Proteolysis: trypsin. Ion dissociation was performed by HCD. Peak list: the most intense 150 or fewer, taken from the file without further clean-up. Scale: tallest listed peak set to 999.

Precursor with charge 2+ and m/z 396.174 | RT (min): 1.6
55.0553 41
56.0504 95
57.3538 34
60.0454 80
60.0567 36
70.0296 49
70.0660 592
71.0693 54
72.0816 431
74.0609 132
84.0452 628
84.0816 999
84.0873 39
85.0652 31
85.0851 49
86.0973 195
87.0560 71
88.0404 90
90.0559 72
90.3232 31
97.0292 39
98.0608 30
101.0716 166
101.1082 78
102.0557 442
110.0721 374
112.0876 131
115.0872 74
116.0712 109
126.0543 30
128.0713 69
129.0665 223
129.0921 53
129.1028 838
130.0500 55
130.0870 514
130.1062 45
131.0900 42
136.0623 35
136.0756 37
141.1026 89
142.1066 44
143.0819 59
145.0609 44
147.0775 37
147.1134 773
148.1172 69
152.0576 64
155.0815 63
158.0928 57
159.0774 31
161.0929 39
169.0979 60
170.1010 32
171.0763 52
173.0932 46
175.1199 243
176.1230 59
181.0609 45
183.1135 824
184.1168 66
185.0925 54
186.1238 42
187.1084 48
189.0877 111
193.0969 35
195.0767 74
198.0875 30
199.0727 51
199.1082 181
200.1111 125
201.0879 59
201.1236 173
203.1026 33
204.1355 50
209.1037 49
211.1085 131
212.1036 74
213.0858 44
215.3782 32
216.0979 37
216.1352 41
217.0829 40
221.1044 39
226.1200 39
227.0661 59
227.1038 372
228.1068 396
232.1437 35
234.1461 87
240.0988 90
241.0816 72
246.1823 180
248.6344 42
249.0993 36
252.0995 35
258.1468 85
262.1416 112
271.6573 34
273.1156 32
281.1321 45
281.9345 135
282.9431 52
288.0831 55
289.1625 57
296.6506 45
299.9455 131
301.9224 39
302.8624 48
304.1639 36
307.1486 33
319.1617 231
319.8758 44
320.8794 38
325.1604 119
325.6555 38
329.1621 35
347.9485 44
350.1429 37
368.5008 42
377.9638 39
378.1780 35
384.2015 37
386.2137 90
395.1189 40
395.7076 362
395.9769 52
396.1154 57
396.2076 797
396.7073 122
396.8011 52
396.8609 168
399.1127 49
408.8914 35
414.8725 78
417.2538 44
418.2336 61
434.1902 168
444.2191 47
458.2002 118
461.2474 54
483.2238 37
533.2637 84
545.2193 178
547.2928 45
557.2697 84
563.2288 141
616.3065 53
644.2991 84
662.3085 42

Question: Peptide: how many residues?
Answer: Residues: 7.

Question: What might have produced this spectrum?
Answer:
1. EVEDGDK: 95%

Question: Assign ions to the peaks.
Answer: [(84.0816, "imm(K-NH3)"), (129.1028, "y1-H2O"), (147.1134, "y1"), (84.0452, "imm(E-H2O)"), (130.0870, "y1-NH3"), (102.0557, "a1"), (72.0816, "imm(V)"), (319.1617, "y3"), (545.2193, "y5-H2O"), (201.1236, "a2"), (434.1902, "y4"), (563.2288, "y5"), (211.1085, "b2-H2O"), (262.1416, "y2"), (88.0404, "imm(D)"), (644.2991, "y6-H2O"), (101.1082, "imm(K)"), (148.1172, "y1 M+1"), (288.0831, "DGD internal"), (85.0851, "imm(K-NH3) M+1"), (130.1062, "y1-H2O M+1"), (131.0900, "y1-NH3 M+1"), (662.3085, "y6"), (273.1156, "y5-H2O²⁺")]

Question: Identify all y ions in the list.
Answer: y1, y2, y3, y4, y5 and y6.